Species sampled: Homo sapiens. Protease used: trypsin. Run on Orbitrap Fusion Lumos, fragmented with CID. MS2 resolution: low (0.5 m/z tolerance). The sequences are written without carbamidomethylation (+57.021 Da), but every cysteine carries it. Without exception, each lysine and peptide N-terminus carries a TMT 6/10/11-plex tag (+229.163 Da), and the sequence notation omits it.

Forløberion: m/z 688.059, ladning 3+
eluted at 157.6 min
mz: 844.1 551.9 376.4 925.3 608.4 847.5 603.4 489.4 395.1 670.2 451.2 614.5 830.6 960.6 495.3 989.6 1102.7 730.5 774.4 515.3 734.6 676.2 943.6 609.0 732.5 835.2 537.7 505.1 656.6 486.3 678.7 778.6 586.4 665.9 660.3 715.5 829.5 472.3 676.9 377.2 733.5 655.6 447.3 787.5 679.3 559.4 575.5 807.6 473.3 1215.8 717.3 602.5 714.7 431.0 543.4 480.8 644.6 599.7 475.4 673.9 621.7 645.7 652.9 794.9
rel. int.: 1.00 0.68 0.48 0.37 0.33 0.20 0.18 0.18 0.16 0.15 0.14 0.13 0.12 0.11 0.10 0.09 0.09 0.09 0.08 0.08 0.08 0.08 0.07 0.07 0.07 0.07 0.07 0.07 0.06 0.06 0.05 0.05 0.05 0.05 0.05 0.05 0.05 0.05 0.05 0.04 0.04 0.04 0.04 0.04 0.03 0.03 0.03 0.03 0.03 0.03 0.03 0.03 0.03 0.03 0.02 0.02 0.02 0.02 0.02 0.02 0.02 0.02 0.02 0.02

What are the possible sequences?
SVVVCSQLLDENLK
Probability correct: 99%

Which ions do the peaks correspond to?
376.4 y1 | 377.2 y1 iso1 | 472.3 y2-NH3 | 480.8 y6 2+ | 489.4 y2 | 495.3 b7 2+ | 515.3 b3 | 551.9 b8 2+ | 603.4 y3 | 608.4 b9 2+ | 614.5 b4 | 665.9 b10 2+ | 715.5 y4-NH3 | 730.5 b11 2+ | 732.5 y4 | 733.5 y4 iso1 | 774.4 b5 or y11 2+ | 787.5 b12 2+ | 829.5 y5-H2O | 830.6 y5-NH3 | 844.1 b13 2+ | 847.5 y5 | 943.6 y6-NH3 | 960.6 y6 | 989.6 b7 | 1102.7 b8 | 1215.8 b9

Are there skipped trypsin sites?
No missed cleavages.

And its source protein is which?
Methionine synthase (MTR, Q99707), residues 889 to 902.